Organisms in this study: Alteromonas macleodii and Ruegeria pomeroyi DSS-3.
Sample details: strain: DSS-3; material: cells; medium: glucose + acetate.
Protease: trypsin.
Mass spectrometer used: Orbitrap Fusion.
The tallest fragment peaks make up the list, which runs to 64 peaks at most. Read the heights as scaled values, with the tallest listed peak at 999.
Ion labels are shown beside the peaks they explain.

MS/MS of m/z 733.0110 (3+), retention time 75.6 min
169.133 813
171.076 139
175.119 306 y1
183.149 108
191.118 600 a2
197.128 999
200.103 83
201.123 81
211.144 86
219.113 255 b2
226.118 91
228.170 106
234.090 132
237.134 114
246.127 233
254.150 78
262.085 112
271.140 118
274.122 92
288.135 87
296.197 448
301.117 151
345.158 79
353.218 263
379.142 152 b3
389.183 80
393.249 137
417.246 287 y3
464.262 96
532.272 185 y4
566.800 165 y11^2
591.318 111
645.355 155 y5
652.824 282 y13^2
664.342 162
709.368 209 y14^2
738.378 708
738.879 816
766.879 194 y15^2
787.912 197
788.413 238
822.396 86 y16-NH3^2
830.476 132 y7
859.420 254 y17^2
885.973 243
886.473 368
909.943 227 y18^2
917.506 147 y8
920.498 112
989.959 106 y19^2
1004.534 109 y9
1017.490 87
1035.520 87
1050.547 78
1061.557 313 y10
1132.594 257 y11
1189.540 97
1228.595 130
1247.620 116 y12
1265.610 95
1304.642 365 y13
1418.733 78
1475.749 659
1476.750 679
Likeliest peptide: AFC(cam)TGQDLGDAGSSGKIDLER, 99%
Error: -0.2 ppm; Protein: Enoyl-CoA hydratase/isomerase family protein (SPO1882, Q5LS86); Position in protein: 58-78; Protein's organism: Ruegeria pomeroyi
Probably mixed in: VKPVPVVPLTEDQKAEFAAR, charge 3, m/z 732.08; its peaks: b2 228.17, y4 464.26, y6 664.34, y8 920.50, y9 1035.52, y11 1265.61, y13 1475.75